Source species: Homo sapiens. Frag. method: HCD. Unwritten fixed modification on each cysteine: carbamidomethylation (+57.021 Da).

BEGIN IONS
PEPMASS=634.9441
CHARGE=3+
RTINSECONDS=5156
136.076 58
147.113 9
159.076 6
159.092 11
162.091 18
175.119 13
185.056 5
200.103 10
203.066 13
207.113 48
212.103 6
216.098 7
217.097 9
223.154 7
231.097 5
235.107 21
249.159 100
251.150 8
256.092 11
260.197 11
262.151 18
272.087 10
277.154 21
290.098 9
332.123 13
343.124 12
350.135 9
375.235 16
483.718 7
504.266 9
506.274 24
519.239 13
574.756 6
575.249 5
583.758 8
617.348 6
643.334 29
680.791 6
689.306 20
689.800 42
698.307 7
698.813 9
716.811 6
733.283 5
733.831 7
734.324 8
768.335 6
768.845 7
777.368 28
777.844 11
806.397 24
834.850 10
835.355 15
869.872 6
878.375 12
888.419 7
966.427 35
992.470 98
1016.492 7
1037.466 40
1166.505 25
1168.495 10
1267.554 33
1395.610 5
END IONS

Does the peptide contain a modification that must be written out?
Negative.

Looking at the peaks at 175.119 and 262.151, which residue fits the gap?
Subtraction gives 87.032, which matches the residue mass of serine (S) (87.032).

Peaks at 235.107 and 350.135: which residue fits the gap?
The distance between the peaks is 115.028, which fits the residue mass of aspartate (D), 115.027.

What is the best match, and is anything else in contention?
FSDSAQTEACYHMLSR
Est. probability: 99%
Next best: nothing close

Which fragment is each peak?
ion	m/z
y1 +R	175.119
y2 +S	262.151
y3 +L	375.235
y4 +M	506.274
y5 +H	643.334
y6 +Y	806.397
y7 +C	966.427
y7(2+)	483.718
y8 +A	1037.466
y8(2+)	519.239
y9 +E	1166.505
y9(2+)	583.758
y10 +T	1267.554
y11 +Q	1395.610
y11(2+)	698.307
y12(2+) +A	733.831
y15(2+) +SDS	878.375
b2 +FS	235.107
b3 +D	350.135
y9-H2O(2+)	574.756
y9-NH3(2+)	575.249
y11-H2O(2+)	689.306
y11-NH3(2+)	689.800
y13-H2O(2+)	768.335
b2-H2O	217.097
b3-H2O	332.123
a2	207.113
internal-SA	159.076
internal-SD-H2O	185.056
internal-AQ	200.103
internal-SD	203.066
internal-TE	231.097
internal-SDS-H2O	272.087
internal-SDS	290.098
imm(Y)	136.076
y11(2+) iso1	698.813